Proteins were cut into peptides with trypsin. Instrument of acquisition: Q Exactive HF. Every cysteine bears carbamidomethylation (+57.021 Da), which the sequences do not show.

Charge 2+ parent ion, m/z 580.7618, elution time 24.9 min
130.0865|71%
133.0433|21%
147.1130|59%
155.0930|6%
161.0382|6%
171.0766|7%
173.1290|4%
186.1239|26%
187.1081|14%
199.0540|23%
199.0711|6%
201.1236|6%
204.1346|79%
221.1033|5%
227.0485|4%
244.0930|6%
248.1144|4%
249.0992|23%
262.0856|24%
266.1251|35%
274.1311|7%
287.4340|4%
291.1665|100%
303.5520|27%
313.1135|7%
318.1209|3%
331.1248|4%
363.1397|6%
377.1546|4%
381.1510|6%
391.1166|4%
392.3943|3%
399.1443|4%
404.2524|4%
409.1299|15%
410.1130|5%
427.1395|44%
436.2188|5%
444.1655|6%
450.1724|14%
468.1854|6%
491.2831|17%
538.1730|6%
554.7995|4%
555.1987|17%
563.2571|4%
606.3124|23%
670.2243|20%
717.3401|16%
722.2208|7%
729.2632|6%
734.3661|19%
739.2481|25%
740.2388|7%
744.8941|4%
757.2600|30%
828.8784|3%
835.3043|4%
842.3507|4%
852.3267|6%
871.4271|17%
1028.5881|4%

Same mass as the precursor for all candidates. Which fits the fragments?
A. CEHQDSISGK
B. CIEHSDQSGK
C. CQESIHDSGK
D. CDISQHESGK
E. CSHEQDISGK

(A)

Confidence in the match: probable
What each peak is: {"y3": 291.17, "y2": 204.13, "y1-NH3": 130.09, "y1": 147.11, "b3": 427.14, "internal HQ": 266.13, "b6": 757.26, "y2-H2O": 186.12, "b6-H2O": 739.25, "a2": 262.09, "y6": 606.31, "a1": 133.04, "b5": 670.22, "y7": 734.37, "b4": 555.20, "y5": 491.28, "y8": 871.43, "y7-NH3": 717.34, "b3-H2O": 409.13, "y2-NH3": 187.11, "internal QDS-H2O": 313.11, "b6-NH3": 740.24, "b4-NH3": 538.17, "b7-H2O": 852.33, "internal QD": 244.09, "internal SI": 201.12, "internal HQD": 381.15, "internal HQDS": 468.19, "a6": 729.26, "y8^2": 436.22, "internal SI-CO": 173.13, "a3": 399.14, "internal QDS": 331.12, "y4": 404.25}